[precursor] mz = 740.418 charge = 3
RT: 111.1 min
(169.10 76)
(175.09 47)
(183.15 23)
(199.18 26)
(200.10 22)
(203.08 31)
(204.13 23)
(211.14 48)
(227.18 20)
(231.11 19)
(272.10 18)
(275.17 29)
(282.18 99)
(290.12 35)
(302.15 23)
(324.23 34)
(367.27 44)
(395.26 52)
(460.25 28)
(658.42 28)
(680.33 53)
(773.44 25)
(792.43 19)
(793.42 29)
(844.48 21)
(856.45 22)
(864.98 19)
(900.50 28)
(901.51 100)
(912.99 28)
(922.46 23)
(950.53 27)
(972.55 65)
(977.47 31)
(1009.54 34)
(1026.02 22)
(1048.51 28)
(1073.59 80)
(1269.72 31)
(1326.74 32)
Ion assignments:
658.42 → y5
844.48 → y7 +AD
901.51 → y8 +G
972.55 → y9 +A
1073.59 → y10 +T
1269.72 → y12 +PV
1326.74 → y13 +G
856.45 → y17^2
912.99 → y18^2 +I
169.10 → b2 +AP
282.18 → b3 +L
395.26 → b4 +I
950.53 → b10
367.27 → a4
183.15 → int(PL-CO)
199.18 → int(LI-CO)
200.10 → int(AGA)
211.14 → int(PL)
227.18 → int(LI)
324.23 → int(PLI)
Candidates:
1. APLIIEAANGPVTAGADEILRK - 0.99
Modifications: none
Theoretical neutral mass: 2218.2321 Da
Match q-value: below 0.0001
From protein: Glutamate dehydrogenase (SPO1743, Q5LSM4)
Taxon: Ruegeria pomeroyi
Order not fixed by the main ion series: A1-P2, E6-N9, P11-V12, A16-D17, E18-K22
Another precursor seems to contribute: AMSMAIDRPLLVEIGYGQAGK (3+), giving b2 203.08, y2 204.13, y3 275.17, b3 290.12, y5 460.25, y7 680.33, y8 793.42, y9 922.46

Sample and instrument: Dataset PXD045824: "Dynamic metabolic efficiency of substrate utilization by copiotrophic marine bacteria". Species listed for the study: Alteromonas macleodii and Ruegeria pomeroyi DSS-3. Conditions of this sample: strain: DSS-3; material: cells; medium: glucose + acetate. The peptides result from digestion with trypsin. Recorded on Orbitrap Fusion.